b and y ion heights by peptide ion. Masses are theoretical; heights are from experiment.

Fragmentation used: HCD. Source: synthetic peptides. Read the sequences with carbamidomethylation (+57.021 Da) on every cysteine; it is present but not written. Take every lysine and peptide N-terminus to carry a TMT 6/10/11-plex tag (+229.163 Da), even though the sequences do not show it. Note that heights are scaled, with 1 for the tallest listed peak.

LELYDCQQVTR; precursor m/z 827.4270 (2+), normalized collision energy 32
175.119 ... 0.34 y1
276.167 ... 0.08 y2
343.254 ... 0.41 b1
375.235 ... 0.05 y3
472.297 ... 0.53 b2
503.294 ... 0.04 y4
585.381 ... 0.39 b3
631.352 ... 0.12 y5
748.444 ... 0.23 b4
791.383 ... 1.00 y6
863.471 ... 0.85 b5
906.410 ... 0.19 y7
1023.502 ... 0.13 b6
1069.473 ... 0.32 y8
1151.560 ... 0.15 b7
1182.557 ... 0.34 y9
1279.619 ... 0.17 b8
1311.600 ... 0.41 y10
1378.687 ... 0.13 b9
1479.735 ... 0.16 b10

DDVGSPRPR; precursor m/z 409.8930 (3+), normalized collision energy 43
175.119 ... 0.46 y1
263.166 ... 0.06 y4++
272.172 ... 0.27 y2
306.682 ... 0.02 y5++
335.193 ... 0.03 y6++
345.197 ... 0.26 b1
384.727 ... 0.09 y7++
442.241 ... 0.01 y8++
460.224 ... 1.00 b2
525.326 ... 0.03 y4
559.292 ... 0.10 b3
612.358 ... 0.05 y5
616.314 ... 0.13 b4
669.379 ... 0.04 y6
703.346 ... 0.02 b5

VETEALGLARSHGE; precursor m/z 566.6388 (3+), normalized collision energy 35
148.060 ... 0.04 y1
205.082 ... 0.13 y2
328.659 ... 0.02 y6++
329.239 ... 0.08 b1
342.141 ... 0.06 y3
385.201 ... 0.07 y7++
413.712 ... 0.19 y8++
429.173 ... 0.04 y4
458.281 ... 0.16 b2
470.254 ... 0.12 y9++
505.773 ... 0.05 y10++
559.329 ... 0.24 b3
585.274 ... 0.08 y5
635.372 ... 0.10 b10++
656.311 ... 0.35 y6
678.888 ... 0.12 b11++
688.371 ... 0.87 b4
747.417 ... 0.13 b12++
759.409 ... 1.00 b5
769.395 ... 0.18 y7
775.928 ... 0.01 b13++
826.417 ... 0.97 y8
872.493 ... 0.08 b6
929.514 ... 0.19 b7
939.501 ... 0.19 y9
1010.538 ... 0.07 y10
1139.580 ... 0.01 y11

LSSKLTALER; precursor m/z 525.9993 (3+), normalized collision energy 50
175.119 ... 1.00 y1
304.162 ... 0.08 y2
343.254 ... 0.19 b1
417.246 ... 0.05 y3
430.286 ... 0.13 b2
437.792 ... 0.36 b4++
488.283 ... 0.11 y4
494.334 ... 0.15 b5++
517.318 ... 0.10 b3
544.858 ... 0.17 b6++
580.376 ... 0.03 b7++
589.330 ... 0.10 y5
701.440 ... 0.03 b9++
702.414 ... 0.10 y6
1233.736 ... 0.01 y9

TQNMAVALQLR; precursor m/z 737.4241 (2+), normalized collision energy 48
175.119 ... 0.91 y1
288.203 ... 0.15 y2
331.218 ... 0.38 b1
416.262 ... 0.07 y3
459.276 ... 0.39 b2
529.346 ... 0.05 y4
572.319 ... 0.03 y10++
573.319 ... 1.00 b3
600.383 ... 0.06 y5
699.451 ... 0.04 y6
704.360 ... 0.63 b4
770.488 ... 0.05 y7
775.397 ... 0.71 b5
874.465 ... 0.24 b6
901.529 ... 0.04 y8
945.503 ... 0.11 b7
1015.572 ... 0.03 y9

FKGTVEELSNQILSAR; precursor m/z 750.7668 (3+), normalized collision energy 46
175.119 ... 0.68 y1
246.156 ... 0.14 y2
333.188 ... 0.21 y3
367.752 ... 0.10 b2++
377.239 ... 0.22 b1
396.263 ... 0.14 b3++
446.272 ... 0.29 y4
446.786 ... 0.50 b4++
496.321 ... 0.30 b5++
559.356 ... 0.18 y5
560.842 ... 0.73 b6++
625.363 ... 1.00 b7++
681.905 ... 0.22 b8++
687.415 ... 0.12 y6
725.421 ... 0.14 b9++
734.497 ... 0.08 b2
782.443 ... 0.12 b10++
801.458 ... 0.13 y7
846.472 ... 0.03 b11++
888.490 ... 0.25 y8
892.566 ... 0.07 b4
937.531 ... 0.02 y15++
991.634 ... 0.04 b5
1001.574 ... 0.15 y9
1120.677 ... 0.08 b6
1130.616 ... 0.10 y10
1249.719 ... 0.06 b7
1259.659 ... 0.07 y11
1358.727 ... 0.03 y12
1362.803 ... 0.01 b8
1516.797 ... 0.05 y14

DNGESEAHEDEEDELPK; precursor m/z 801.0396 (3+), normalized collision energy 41
345.197 ... 0.11 b1
376.276 ... 0.30 y1
459.240 ... 0.04 b2
473.328 ... 1.00 y2
516.262 ... 0.06 b3
535.241 ... 0.11 b8++
586.413 ... 0.09 y3
599.762 ... 0.09 b9++
645.304 ... 0.22 b4
657.276 ... 0.19 b10++
715.455 ... 0.06 y4
721.797 ... 0.04 b11++
732.336 ... 0.16 b5
786.318 ... 0.02 b12++
830.482 ... 0.05 y5
843.832 ... 0.05 b13++
861.379 ... 0.52 b6
908.353 ... 0.01 b14++
932.416 ... 0.45 b7
959.525 ... 0.02 y6
1069.475 ... 0.02 b8
1088.567 ... 0.01 y7
1203.594 ... 0.02 y8

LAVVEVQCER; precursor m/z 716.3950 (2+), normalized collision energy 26
175.119 ... 0.49 y1
343.254 ... 0.85 b1
414.291 ... 0.63 b2
513.360 ... 0.68 b3
592.251 ... 0.08 y4
612.428 ... 0.37 b4
691.319 ... 0.74 y5
741.471 ... 0.78 b5
820.362 ... 0.35 y6
840.539 ... 0.35 b6
919.430 ... 0.67 y7
968.598 ... 0.31 b7
1018.499 ... 0.57 y8
1089.536 ... 1.00 y9
1128.628 ... 0.10 b8
1257.671 ... 0.40 b9